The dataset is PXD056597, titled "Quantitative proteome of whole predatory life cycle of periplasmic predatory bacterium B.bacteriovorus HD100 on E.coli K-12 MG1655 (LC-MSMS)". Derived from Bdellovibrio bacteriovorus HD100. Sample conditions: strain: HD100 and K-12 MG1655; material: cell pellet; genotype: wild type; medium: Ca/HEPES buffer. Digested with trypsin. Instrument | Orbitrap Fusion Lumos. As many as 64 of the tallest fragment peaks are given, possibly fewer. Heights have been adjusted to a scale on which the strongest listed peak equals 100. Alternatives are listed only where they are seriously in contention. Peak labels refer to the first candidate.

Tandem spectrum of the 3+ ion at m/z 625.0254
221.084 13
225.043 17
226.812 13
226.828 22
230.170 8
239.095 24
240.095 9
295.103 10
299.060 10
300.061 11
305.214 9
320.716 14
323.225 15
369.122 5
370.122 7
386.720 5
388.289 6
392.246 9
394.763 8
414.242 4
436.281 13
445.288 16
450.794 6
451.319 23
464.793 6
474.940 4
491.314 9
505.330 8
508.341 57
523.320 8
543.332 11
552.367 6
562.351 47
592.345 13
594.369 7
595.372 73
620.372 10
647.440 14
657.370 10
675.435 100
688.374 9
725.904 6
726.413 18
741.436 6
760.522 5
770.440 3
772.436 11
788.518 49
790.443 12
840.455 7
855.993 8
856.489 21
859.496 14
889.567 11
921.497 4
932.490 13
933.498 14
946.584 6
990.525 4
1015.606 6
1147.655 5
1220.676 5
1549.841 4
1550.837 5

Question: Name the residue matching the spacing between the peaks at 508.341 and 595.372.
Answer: The peaks are 87.031 apart, matching serine (S) with residue mass 87.032.

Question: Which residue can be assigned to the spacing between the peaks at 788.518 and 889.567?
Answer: The residue matching the gap of 101.049 is threonine (T), residue mass 101.048.

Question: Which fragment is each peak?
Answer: 305.214 is intact tag; 392.246 is b1; 451.319 is y1; 491.314 is y2-NH3; 505.330 is b2; 508.341 is y2; 562.351 is b3; 595.372 is y3; 647.440 is a4; 675.435 is b4; 726.413 is y4; 760.522 is a5; 788.518 is b5; 840.455 is y5; 889.567 is b6; 946.584 is b7; 1015.606 is b8-H2O; 1147.655 is b9

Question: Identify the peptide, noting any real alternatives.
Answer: [TMTpro]-SLGLLTGSNMSGK[TMTpro]
Confidence in the match: high

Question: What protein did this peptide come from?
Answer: DNA mismatch repair protein MutS (B9G79_04695, A0A1Z3N612), residues 430 to 442.

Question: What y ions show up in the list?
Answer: y1, y2, y3, y4 and y5.

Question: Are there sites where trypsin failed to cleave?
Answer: The peptide contains none.

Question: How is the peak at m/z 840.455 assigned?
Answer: That's y5 at m/z 840.455, in other words the last 5 residues (NMSGK), charge 1+.